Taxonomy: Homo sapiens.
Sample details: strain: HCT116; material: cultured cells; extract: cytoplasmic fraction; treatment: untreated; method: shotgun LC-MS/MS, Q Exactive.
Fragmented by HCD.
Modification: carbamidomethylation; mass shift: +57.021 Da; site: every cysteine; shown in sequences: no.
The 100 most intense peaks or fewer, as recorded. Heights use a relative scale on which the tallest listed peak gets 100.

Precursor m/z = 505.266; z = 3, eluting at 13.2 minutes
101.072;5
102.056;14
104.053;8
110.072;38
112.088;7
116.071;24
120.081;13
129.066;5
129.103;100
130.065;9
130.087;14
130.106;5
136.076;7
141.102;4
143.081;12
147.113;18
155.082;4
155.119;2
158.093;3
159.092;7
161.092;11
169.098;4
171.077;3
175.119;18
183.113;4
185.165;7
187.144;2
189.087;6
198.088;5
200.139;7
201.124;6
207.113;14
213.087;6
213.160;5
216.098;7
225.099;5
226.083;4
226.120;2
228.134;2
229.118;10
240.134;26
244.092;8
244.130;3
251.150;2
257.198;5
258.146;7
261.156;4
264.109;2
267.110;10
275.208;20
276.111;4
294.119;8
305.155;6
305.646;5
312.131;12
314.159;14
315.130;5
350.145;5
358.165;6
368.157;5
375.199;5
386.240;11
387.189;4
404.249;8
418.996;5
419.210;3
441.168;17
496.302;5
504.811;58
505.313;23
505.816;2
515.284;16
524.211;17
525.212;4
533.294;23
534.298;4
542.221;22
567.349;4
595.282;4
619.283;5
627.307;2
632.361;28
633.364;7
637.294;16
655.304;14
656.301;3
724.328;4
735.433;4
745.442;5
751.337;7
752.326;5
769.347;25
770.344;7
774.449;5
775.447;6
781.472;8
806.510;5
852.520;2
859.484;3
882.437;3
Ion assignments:
| m/z | ion |
|---|---|
| 147.113 | y1 |
| 275.208 | y2 |
| 404.249 | y3 |
| 533.294 | y4 |
| 632.361 | y5 |
| 745.442 | y6 |
| 859.484 | y7 |
| 312.131 | b3 |
| 441.168 | b4 |
| 542.221 | b5 |
| 655.304 | b6 |
| 769.347 | b7 |
| 882.437 | b8 |
| 129.103 | y1-H2O |
| 130.087 | y1-NH3 |
| 257.198 | y2-H2O |
| 386.240 | y3-H2O |
| 515.284 | y4-H2O |
| 258.146 | y4-H2O++ |
| 294.119 | b3-H2O |
| 524.211 | b5-H2O |
| 637.294 | b6-H2O |
| 751.337 | b7-H2O |
| 752.326 | b7-NH3 |
| 627.307 | a6 |
| 350.145 | internal-HET-H2O |
| 368.157 | internal-HET |
| 387.189 | internal-EEK |
| 102.056 | imm(E) |
| 110.072 | imm(H) |
| 130.106 | y1-H2O iso1 |
| 525.212 | b5-H2O iso1 |
| 534.298 | y4 iso1 |
| 633.364 | y5 iso1 |
| 770.344 | b7 iso1 |
Putative peptide: SSHETLNIVEEKK (confidence 0.99)
Modifications: none; Share of listed intensity explained: 51%; Bonds covered: 10 of 12; Protein match: Band 4.1-like protein 2 (EPB41L2, O43491); Protein's organism: Homo sapiens; Neutral mass: 1512.776 Da; Residues whose order the peaks leave open: S1-H3